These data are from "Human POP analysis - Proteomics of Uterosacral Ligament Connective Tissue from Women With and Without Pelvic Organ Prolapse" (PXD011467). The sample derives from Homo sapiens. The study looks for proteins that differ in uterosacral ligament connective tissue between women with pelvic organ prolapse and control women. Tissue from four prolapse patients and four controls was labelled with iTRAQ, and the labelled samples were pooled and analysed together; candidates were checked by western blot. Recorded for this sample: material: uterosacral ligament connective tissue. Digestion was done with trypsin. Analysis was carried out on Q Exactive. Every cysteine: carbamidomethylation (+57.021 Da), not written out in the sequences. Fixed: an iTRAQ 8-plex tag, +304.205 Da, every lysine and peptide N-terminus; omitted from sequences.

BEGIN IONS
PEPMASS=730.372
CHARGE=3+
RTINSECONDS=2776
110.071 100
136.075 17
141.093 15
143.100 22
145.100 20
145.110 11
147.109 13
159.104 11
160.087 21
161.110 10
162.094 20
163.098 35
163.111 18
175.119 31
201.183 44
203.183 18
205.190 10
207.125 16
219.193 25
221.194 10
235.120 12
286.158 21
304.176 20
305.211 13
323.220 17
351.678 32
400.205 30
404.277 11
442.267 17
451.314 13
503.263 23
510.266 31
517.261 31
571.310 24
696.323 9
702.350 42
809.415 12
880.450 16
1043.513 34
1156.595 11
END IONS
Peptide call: HEMPPHIYAIADTAYR
Chance of being right: 99%
Formula: C92[13C]7H149N26[15N]O27S | Backbone bonds with an ion: 11 of 15 | From protein: Myosin-11 (MYH11, P35749) | Measured neutral mass: 2188.094 Da
Ions assigned: imm. H = 110.071, imm. Y = 136.075, y1 = 175.119, int(PH-CO) = 207.125, int(PH) = 235.120, b2^2 = 286.158, cleaved tag = 305.211, b3^2 = 351.678, b4^2 = 400.205, b1 = 442.267, y4 = 510.266, b6^2 = 517.261, b2 = 571.310, y6 = 696.323, b3 = 702.350, y7 = 809.415, y8 = 880.450, y9 = 1043.513, y10 = 1156.595